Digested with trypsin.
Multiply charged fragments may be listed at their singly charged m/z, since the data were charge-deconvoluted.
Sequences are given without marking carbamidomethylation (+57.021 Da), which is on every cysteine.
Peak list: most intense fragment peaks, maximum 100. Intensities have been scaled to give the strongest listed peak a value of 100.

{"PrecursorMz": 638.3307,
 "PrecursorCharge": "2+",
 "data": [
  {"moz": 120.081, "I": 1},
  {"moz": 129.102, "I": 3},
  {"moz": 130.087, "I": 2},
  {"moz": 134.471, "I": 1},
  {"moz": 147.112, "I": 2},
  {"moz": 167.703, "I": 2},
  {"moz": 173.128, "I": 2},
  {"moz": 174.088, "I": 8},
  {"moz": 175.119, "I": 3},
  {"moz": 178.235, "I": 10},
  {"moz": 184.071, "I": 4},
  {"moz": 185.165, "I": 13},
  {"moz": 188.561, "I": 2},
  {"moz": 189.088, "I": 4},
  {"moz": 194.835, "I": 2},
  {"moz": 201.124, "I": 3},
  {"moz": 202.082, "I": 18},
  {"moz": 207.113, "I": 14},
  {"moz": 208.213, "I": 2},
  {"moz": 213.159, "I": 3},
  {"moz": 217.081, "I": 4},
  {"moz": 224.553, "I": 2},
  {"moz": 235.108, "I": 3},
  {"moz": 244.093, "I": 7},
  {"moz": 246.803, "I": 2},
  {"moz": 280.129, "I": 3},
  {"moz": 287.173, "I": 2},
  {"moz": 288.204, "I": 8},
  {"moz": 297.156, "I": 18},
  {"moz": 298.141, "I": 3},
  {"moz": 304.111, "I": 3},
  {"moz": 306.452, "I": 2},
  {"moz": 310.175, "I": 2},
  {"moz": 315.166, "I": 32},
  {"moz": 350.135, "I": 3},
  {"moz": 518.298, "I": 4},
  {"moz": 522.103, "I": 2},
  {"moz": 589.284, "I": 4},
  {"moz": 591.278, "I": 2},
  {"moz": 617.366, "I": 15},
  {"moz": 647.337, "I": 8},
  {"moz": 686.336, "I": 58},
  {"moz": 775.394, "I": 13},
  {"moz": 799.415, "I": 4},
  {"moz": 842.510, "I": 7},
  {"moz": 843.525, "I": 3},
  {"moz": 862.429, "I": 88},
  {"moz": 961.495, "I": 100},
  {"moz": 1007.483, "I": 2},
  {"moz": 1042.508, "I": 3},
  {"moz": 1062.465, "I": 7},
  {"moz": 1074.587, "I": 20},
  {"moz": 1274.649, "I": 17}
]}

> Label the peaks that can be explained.
175.12 y1 +R | 288.20 y2 +L | 518.30 y4 +TE | 647.34 y5 +E | 775.39 y6 +Q | 862.43 y7 +S | 961.50 y8 +V | 1074.59 y9 +I | 202.08 b2 +NS | 315.17 b3 +I | 184.07 b2-H2O | 297.16 b3-H2O | 298.14 b3-NH3 | 174.09 a2 | 287.17 a3 | 173.13 int. SI-CO | 185.17 int. IV-CO | 201.12 int. SI | 213.16 int. IV

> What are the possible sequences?
NSIVSQETELR
Est. probability: 99%

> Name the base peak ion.
At m/z 961.495 the ion is y8, which denotes the last 8 residues (VSQETELR), charge 1+.

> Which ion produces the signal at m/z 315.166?
Identity of m/z 315.166: b3 - the first 3 residues (NSI), charge 1+.